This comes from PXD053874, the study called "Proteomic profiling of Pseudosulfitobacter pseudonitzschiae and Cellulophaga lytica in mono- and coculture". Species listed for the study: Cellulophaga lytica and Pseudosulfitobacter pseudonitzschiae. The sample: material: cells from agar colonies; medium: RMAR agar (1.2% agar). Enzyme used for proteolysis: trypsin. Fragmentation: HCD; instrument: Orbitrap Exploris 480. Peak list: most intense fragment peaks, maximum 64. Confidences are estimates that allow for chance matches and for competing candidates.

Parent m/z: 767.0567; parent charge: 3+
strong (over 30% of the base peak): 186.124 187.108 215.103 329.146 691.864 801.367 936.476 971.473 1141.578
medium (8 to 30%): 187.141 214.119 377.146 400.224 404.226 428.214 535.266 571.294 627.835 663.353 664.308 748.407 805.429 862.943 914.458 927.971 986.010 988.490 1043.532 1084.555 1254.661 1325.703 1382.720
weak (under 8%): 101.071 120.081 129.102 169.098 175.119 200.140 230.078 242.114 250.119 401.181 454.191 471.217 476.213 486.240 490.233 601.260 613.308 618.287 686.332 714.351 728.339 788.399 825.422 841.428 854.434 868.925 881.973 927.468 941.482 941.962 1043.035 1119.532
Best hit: DVNVFDNLGALGLGIHEMGTAR
Est. probability: 99%
Close rivals: nothing close
PTMs: none
Molecular formula: C99H159N29O32S
Calculated mass: 2298.1427 Da
Error: +2.4 ppm
Intensity explained: 85%
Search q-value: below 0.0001
Protein match: Glucose-methanol-choline oxidoreductase (Celly_1667, F0RAT5)
Protein positions: 489-510
Measured neutral mass: 2298.148 Da
Order not shown by the fragments: D1-V2, G19-A21
Fragment ions: y1 at 175.119, y4 at 404.226, y5 at 535.266, y6 at 664.308, y7 at 801.367, y8 at 914.458, y9 at 971.473, y9^2 at 486.240, y10 at 1084.555, y11 at 1141.578, y11^2 at 571.294, y12 at 1254.661, y12^2 at 627.835, y13 at 1325.703, y13^2 at 663.353, y14 at 1382.720, y14^2 at 691.864, y15^2 at 748.407, y16^2 at 805.429, y17^2 at 862.943, y18^2 at 936.476, y19^2 at 986.010, y20^2 at 1043.035, b2 at 215.103, b3 at 329.146, b4 at 428.214, y17-17^2 at 854.434, y18-18^2 at 927.468, y18-17^2 at 927.971, a2 at 187.108, int VN-28 at 186.124, int VN at 214.119, int DN at 230.078, int FDN at 377.146, int NVFD at 476.213, int FDNL at 490.233, F immonium at 120.081, y20^2 M+1 at 1043.532